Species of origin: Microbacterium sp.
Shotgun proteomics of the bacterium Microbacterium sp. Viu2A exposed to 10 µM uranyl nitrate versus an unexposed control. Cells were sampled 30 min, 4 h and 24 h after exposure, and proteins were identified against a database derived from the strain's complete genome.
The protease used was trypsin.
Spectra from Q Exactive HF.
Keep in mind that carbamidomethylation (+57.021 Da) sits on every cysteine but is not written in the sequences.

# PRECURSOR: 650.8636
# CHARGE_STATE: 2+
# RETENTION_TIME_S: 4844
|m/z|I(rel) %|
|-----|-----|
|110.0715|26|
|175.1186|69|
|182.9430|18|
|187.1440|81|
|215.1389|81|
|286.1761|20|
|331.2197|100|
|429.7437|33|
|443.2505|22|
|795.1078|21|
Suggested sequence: TLLDIADLDRR (very likely)
Calculated monoisotopic mass: 1299.7147 Da
Mass error: -1.5 ppm
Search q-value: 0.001
Precursor neutral mass: 1299.713 Da
Residues whose order the peaks leave open: T1-L2, L3-D4, I5-D9
Explained peaks:
y1	175.12
y2	331.22
y7 2+	429.74
b2	215.14
b4	443.25
a2	187.14